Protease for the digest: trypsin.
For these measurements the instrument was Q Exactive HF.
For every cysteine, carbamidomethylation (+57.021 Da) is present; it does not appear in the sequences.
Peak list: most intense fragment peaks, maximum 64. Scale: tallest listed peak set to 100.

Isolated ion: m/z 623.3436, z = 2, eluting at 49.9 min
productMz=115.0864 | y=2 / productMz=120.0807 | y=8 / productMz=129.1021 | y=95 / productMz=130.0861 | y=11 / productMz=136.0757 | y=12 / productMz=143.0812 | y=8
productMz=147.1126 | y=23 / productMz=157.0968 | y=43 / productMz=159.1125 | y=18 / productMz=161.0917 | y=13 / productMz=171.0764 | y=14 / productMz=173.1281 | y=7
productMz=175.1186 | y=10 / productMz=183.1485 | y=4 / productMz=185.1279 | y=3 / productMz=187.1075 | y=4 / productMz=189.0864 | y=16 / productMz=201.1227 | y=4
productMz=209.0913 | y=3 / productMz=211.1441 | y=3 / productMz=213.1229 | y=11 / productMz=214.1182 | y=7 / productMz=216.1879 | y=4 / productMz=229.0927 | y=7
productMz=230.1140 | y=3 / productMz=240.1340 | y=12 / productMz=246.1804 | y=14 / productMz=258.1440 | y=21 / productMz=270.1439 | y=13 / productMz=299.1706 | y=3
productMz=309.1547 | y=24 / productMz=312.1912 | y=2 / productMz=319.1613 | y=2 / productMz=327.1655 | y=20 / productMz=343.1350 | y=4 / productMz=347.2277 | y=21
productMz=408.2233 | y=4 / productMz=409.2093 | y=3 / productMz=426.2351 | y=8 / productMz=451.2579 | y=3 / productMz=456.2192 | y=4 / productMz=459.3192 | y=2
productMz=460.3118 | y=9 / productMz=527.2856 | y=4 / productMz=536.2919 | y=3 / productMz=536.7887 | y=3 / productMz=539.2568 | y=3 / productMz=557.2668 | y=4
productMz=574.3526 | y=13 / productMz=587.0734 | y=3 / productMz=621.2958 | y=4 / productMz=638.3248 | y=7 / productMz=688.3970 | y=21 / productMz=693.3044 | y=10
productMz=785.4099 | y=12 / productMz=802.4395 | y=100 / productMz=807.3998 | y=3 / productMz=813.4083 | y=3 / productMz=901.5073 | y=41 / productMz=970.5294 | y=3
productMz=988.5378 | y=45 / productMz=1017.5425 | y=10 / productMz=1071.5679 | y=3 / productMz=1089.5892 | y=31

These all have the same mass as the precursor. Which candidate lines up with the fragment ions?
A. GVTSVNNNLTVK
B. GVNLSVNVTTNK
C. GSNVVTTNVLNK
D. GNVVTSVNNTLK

Choice A (GVTSVNNNLTVK).

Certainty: 0.99
Identified fragments: 147.1126 = y1, 246.1804 = y2, 347.2277 = y3, 460.3118 = y4, 574.3526 = y5, 688.3970 = y6, 802.4395 = y7, 901.5073 = y8, 451.2579 = y8(2+), 988.5378 = y9, 1089.5892 = y10, 157.0968 = b2, 258.1440 = b3, 130.0861 = y1-NH3, 785.4099 = y7-NH3, 970.5294 = y9-H2O, 1071.5679 = y10-H2O, 536.2919 = y10-H2O(2+), 536.7887 = y10-NH3(2+), 240.1340 = b3-H2O, 327.1655 = b4-H2O, 426.2351 = b5-H2O, 129.1021 = a2, 159.1125 = internal SV-CO, 161.0917 = internal TS-CO, 171.0764 = internal TS-H2O, 173.1281 = internal VT-CO, 187.1075 = internal SV, 189.0864 = internal TS, 201.1227 = internal VT, 214.1182 = internal VN, 229.0927 = internal NN, 343.1350 = internal NNN, 456.2192 = internal NNNL